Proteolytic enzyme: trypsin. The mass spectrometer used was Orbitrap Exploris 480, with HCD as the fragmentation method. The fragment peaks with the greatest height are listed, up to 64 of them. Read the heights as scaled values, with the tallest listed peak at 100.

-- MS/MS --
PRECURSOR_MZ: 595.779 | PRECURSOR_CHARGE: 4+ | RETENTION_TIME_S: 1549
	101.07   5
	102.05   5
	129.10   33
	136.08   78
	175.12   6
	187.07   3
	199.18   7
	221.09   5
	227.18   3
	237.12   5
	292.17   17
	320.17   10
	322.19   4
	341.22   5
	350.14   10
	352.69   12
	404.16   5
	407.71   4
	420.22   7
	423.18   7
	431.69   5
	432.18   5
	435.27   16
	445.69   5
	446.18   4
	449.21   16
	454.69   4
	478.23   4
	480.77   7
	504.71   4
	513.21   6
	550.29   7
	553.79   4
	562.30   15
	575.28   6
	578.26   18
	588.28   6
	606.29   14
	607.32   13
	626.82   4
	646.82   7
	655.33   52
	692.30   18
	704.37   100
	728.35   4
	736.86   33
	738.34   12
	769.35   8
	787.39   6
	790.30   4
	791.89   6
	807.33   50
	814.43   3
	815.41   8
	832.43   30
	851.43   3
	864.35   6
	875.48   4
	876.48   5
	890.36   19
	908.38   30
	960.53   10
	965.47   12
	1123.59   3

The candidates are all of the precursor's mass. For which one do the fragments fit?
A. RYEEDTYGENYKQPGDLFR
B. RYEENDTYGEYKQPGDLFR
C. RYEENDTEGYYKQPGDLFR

B

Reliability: confident
Labelled peaks: {"immonium Q": 101.07, "immonium E": 102.05, "immonium Y": 136.08, "y1": 175.12, "internal GE": 187.07, "internal YG": 221.09, "internal YK": 292.17, "b2": 320.17, "y2": 322.19, "internal YGE": 350.14, "y6^2": 352.69, "b6^2": 404.16, "y7-H2O^2": 407.71, "internal YKQ": 420.22, "b3-NH3": 432.18, "y3": 435.27, "b7-H2O^2": 445.69, "b7-NH3^2": 446.18, "b3": 449.21, "b7^2": 454.69, "internal GEYK": 478.23, "y8^2": 480.77, "y4": 550.29, "y9-NH3^2": 553.79, "y9^2": 562.30, "b4": 578.26, "y5": 607.32, "y10^2": 626.82, "y11-NH3^2": 646.82, "y11^2": 655.33, "b5": 692.30, "y6": 704.37, "y12-NH3^2": 728.35, "y12^2": 736.86, "y13^2": 787.39, "b6-NH3": 790.30, "b6": 807.33, "y7-H2O": 814.43, "y7-NH3": 815.41, "y7": 832.43, "b7-H2O": 890.36, "b7": 908.38, "y8": 960.53, "y9": 1123.59}